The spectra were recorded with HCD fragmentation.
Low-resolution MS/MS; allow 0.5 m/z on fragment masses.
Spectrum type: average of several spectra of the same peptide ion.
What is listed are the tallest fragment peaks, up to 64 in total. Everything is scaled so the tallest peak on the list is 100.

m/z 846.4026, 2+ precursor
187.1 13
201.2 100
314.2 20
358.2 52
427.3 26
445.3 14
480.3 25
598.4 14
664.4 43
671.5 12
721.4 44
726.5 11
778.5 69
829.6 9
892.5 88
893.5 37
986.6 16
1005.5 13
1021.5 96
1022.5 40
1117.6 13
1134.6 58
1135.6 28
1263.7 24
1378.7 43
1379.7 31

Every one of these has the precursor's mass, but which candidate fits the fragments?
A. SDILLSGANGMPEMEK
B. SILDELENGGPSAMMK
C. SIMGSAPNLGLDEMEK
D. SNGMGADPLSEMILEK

Pick B, SILDELENGGPSAMMK.

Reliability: very high, 99%
Fragment matches: 201.2 [b2], 314.2 [b3], 480.3 [y4], 664.4 [y6], 671.5 [b6], 721.4 [y7], 778.5 [y8], 892.5 [y9], 893.5 [y9 13C], 1021.5 [y10], 1022.5 [y10 13C], 1117.6 [y11-NH3], 1134.6 [y11], 1135.6 [y11 13C], 1263.7 [y12], 1378.7 [y13], 1379.7 [y13 13C]